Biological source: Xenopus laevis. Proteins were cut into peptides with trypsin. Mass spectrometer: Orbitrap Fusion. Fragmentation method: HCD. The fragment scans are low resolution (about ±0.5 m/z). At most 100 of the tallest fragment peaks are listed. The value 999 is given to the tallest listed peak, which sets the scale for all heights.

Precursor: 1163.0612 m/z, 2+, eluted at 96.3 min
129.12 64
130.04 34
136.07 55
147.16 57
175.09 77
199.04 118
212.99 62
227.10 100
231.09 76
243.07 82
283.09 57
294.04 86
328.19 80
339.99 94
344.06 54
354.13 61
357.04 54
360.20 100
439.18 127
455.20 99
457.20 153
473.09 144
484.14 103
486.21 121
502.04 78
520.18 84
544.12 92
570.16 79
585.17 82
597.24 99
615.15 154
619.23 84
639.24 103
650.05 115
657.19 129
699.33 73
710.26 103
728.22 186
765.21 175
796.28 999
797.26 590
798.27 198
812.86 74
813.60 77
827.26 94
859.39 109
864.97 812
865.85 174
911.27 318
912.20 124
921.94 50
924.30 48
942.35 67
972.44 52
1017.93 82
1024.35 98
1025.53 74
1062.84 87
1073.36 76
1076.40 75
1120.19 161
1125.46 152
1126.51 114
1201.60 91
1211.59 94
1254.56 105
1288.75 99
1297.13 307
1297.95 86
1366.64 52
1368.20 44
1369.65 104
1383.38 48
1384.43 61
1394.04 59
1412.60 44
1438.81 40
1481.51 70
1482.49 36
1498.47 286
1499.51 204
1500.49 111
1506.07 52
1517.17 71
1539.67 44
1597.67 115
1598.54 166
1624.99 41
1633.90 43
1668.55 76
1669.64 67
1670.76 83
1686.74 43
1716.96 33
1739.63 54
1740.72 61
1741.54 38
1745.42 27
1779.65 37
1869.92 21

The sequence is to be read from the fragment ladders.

Neutral mass 2324.108 Da (precursor m/z 1163.0612, 2+).

y series read C-terminus first; origin at water plus a proton (19.018):
y1 147.16: +128.14 = K/Q
y2 294.04: +146.88 = F
y4 585.17: +291.13 = a mass that would fit K/Q + Y
y5 699.33: +114.16 = N
y6 796.28: +96.95 = P
y7 911.27: +114.99 = D
y8 1024.35: +113.08 = L/I
y9 1125.46: +101.11 = T
y10 1254.56: +129.10 = E
y12 1498.47: +243.91 = a mass that would fit D + E, or F + P, or L/I + M, or M(+15.99) + P
y13 1597.67: +99.20 = V
y14 1668.55: +70.88 = A
y15 1739.63: +71.08 = A
Last y -> MH+ (whole peptide): 585.49 = unidentified residues

The b ions, taken from the N-terminus, build up from a proton (1.007):
b2 227.10: +226.09 = a mass that would fit E + P, or L/I + L/I
b3 328.19: +101.09 = T
b(n) 657.19: +329.00 = unidentified residues
b(n) 728.22: +71.03 = A
b(n) 827.26: +99.04 = V
b(n) 942.35: +115.09 = D
b(n) 1740.72: +798.37 = unidentified residues

From b 328.19, y 1739.63 and the neutral mass: 258.30 = perhaps E + E
From b 942.35, y 1254.56 and the neutral mass: 129.21 = E

Putting the steps together: [gap 226.09]T[gap 258.30]AAVDEETLDPN[gap 291.13]F(K/Q). This is not a full sequence. L = Leu or Ile.

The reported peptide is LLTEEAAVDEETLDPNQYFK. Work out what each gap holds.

- LL: calculated 226.168, observed 226.09
- EE: calculated 258.085, observed 258.30
- QY: calculated 291.122, observed 291.13
Whole peptide: calculated 2324.106 Da, measured 2324.108.

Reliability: 0.99
Assigned peaks:
y(1)	147.16
y(2)	294.04
y(4)	585.17
y(5)	699.33
y(6)	796.28
y(7)	911.27
y(8)	1024.35
y(9)	1125.46
y(10)	1254.56
y(12)	1498.47
y(13)	1597.67
y(14)	1668.55
y(15)	1739.63
b(2)	227.10
b(3)	328.19
b(6)	657.19
b(7)	728.22
b(8)	827.26
b(9)	942.35
b(16)	1740.72
y(1)-H2O	129.12
y(11)-NH3	1366.64
y(12)-NH3	1481.51
b(4)-H2O	439.18
b(6)-H2O	639.24
b(7)-H2O	710.26
b(9)-H2O	924.30
a(2)	199.04
b(4) or y(3)	457.20
Y immonium	136.07
y(6)+i	797.26
y(7)+i	912.20
y(8)+i	1025.53
y(9)+i	1126.51
y(12)-NH3+i	1482.49
y(12)+i	1499.51
y(14)+i	1669.64
b(16)+i	1741.54